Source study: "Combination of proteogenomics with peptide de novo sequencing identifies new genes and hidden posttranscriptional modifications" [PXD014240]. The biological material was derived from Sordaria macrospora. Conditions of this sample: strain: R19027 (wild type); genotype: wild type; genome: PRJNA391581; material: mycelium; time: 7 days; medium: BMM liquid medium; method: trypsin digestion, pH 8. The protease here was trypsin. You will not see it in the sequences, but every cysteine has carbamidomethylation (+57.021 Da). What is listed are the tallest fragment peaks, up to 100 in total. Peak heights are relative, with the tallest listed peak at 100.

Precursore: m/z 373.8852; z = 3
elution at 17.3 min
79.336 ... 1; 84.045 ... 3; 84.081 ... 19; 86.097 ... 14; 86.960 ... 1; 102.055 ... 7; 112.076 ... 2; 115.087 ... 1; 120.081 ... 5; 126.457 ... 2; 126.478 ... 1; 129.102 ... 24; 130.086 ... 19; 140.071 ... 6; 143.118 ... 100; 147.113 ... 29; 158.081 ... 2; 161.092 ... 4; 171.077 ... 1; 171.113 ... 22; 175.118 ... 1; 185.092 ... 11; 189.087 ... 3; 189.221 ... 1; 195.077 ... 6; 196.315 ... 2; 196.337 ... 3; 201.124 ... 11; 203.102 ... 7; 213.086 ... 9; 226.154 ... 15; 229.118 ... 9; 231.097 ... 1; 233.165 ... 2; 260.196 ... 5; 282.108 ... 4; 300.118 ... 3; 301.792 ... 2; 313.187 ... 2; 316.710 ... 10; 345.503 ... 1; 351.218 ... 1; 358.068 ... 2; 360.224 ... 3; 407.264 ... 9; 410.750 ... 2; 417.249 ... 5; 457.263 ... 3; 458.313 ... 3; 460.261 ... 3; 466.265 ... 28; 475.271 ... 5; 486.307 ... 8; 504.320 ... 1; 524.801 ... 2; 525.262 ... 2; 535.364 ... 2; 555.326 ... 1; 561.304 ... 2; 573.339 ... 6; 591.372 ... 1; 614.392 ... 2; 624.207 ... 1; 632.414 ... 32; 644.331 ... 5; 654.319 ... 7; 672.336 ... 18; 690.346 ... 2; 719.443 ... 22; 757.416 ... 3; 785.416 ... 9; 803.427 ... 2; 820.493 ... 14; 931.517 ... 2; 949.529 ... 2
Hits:
- AVETSPKFIK	firm
Chemical formula: C52H86N12O15 | Precursor mass error: +0.2 ppm | Bond coverage: 9 of 9 | From protein: Elongation factor 1-alpha (TEF, Q09069) | Order taken from the database: none
Matched peaks: 143.118 a(2), 632.414 y(5), 147.113 y(1), 466.265 y(8)-H2O++, 129.102 y(1)-H2O, 719.443 y(6), 171.113 b(2), 130.086 y(1)-NH3, 84.081 imm K-NH3, 226.154 int. PK, 820.493 y(7), 86.097 imm L/I, 185.092 int. SP, 201.124 int. VE-CO, 316.710 y(5)++, 407.264 y(3), 213.086 int. ET-H2O, 229.118 int. VE, 486.307 int. PKFI, 203.102 int. ET-CO, 102.055 imm E, 260.196 y(2), 120.081 imm F, 475.271 y(8)++, 161.092 int. TS-CO, 84.045 imm E-H2O, 360.224 y(6)++, 189.087 int. TS, 535.364 y(4), 949.529 y(8), 524.801 y(9)++, 931.517 y(8)-H2O, 410.750 y(7)++, 313.187 int. SPK, 231.097 int. ET, 351.218 y(6)-H2O++, 171.077 int. TS-H2O